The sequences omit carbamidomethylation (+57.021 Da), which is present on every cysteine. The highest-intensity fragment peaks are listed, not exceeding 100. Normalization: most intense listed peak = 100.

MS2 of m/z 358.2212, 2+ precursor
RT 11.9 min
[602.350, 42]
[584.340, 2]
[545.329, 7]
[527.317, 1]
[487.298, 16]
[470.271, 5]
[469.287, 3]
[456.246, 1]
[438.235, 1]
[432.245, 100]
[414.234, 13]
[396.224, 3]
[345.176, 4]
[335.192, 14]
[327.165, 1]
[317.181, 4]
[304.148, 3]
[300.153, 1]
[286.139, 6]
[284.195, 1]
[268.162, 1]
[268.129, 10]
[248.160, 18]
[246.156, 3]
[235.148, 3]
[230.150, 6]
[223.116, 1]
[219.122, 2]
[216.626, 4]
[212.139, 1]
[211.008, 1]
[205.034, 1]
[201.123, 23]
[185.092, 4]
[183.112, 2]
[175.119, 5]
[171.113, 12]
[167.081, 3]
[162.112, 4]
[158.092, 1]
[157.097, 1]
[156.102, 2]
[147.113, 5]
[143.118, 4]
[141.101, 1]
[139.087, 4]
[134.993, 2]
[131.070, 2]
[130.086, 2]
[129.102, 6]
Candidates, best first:
1) IGIPSTK (0.99)
Mods: none; Chemical formula: C32H58N8O10; Bonds covered: 6 of 6; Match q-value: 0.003; Protein match: Endoribonuclease Dicer (Dicer1, Q8R418); Position in protein: 907-913; Species: Mus musculus; Measured neutral mass: 714.428 Da; Residues whose order the peaks leave open: none
Annotated peaks:
| m/z | ion |
|---|---|
| 129.102 | y1-H2O |
| 130.086 | y1-NH3 |
| 143.118 | a2 |
| 147.113 | y1 |
| 157.097 | internal-PS-CO |
| 167.081 | internal-PS-H2O |
| 171.113 | b2 |
| 185.092 | internal-PS |
| 216.626 | y4++ |
| 230.150 | y2-H2O |
| 248.160 | y2 |
| 268.129 | internal-PST-H2O |
| 284.195 | b3 |
| 286.139 | internal-PST |
| 317.181 | y3-H2O |
| 335.192 | y3 |
| 414.234 | y4-H2O |
| 432.245 | y4 |
| 527.317 | y5-H2O |
| 545.329 | y5 |
| 584.340 | y6-H2O |
| 602.350 | y6 |

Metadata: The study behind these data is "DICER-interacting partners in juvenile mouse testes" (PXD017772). Taxon: Mus musculus. Proteins were cut into peptides with trypsin. The instrument in this experiment was Q Exactive HF-X; ions were fragmented by HCD.